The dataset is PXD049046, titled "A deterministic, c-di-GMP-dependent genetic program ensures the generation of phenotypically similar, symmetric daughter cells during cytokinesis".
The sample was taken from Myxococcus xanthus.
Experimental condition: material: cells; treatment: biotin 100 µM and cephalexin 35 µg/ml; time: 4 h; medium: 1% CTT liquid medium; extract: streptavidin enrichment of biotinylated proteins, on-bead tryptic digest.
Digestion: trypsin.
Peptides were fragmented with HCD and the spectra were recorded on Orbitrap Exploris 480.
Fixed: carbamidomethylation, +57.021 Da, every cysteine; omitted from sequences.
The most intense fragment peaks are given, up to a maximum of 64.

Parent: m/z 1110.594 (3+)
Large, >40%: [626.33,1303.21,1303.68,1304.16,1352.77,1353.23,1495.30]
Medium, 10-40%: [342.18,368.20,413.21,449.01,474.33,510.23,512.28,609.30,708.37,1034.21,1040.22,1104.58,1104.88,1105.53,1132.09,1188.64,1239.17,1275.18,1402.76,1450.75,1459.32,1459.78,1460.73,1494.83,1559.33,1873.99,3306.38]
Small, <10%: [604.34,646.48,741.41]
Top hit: NVQANVVGATIFLEGSVESQQDLQKAELITK
Probability correct: 90%
Modified residues: none; Bond coverage: 9 of 30; Precursor neutral mass: 3328.760 Da; Residues whose order the peaks leave open: N1-Q3, N5-V6, G8-A9, F12-E14, G15-E27, L28-K31
Peak identities:
342.18	b3
413.21	b4
474.33	y4
510.23	b5-NH3
609.30	b6-NH3
626.33	b6
708.37	b7-NH3
1104.58	precursor-H2O+++
1132.09	y20++
1188.64	y21++
1239.17	y22++
1303.21	y24++
1450.75	y27-NH3++
1873.99	y17